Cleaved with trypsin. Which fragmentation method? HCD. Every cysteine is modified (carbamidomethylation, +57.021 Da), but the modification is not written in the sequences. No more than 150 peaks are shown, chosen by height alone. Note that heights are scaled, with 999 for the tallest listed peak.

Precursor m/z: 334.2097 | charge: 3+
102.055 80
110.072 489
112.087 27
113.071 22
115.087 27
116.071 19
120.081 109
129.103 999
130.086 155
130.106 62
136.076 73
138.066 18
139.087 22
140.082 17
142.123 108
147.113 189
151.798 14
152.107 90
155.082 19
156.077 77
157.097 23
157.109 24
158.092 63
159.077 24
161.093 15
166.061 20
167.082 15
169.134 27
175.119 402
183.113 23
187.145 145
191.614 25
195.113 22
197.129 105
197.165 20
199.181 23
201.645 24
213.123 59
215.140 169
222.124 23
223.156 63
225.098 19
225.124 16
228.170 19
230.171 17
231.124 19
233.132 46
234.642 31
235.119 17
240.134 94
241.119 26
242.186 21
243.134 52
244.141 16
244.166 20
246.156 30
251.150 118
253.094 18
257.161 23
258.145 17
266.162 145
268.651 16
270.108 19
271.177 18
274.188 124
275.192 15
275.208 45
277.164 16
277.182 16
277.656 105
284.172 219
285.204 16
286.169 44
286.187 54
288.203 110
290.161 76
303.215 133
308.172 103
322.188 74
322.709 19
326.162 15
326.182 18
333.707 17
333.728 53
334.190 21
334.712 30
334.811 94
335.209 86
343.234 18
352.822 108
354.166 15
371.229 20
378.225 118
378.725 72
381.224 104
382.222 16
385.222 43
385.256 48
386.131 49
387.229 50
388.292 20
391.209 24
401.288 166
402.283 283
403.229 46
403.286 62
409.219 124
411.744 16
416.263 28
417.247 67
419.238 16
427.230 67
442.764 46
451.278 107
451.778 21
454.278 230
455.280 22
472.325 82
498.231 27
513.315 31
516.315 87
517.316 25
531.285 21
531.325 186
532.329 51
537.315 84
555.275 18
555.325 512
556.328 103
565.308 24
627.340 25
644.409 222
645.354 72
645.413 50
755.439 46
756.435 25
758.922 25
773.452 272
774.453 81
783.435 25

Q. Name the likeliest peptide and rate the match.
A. VKELEVRK
Chance of being right: 99%

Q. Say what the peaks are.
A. 147.113 = y1, 303.215 = y2, 402.283 = y3, 201.645 = y3++, 531.325 = y4, 644.409 = y5, 322.709 = y5++, 773.452 = y6, 387.229 = y6++, 451.278 = y7++, 228.170 = b2, 129.103 = y1-H2O, 130.086 = y1-NH3, 285.204 = y2-H2O, 286.187 = y2-NH3, 385.256 = y3-NH3, 513.315 = y4-H2O, 257.161 = y4-H2O++, 755.439 = y6-H2O, 378.225 = y6-H2O++, 442.764 = y7-NH3++, 371.229 = internal-KEL, 385.222 = internal-EVR, 102.055 = immonium E, 112.087 = immonium R-NH3, 130.106 = y1-H2O 13C, 378.725 = y6-H2O++ 13C, 403.286 = y3 13C, 451.778 = y7++ 13C, 532.329 = y4 13C, 645.413 = y5 13C, 774.453 = y6 13C

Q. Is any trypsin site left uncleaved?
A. No cut occurred after K2 and R7, so the count is 2.

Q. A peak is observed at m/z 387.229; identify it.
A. At m/z 387.229 the ion is y6++, which denotes the last 6 residues (ELEVRK), charge 2+.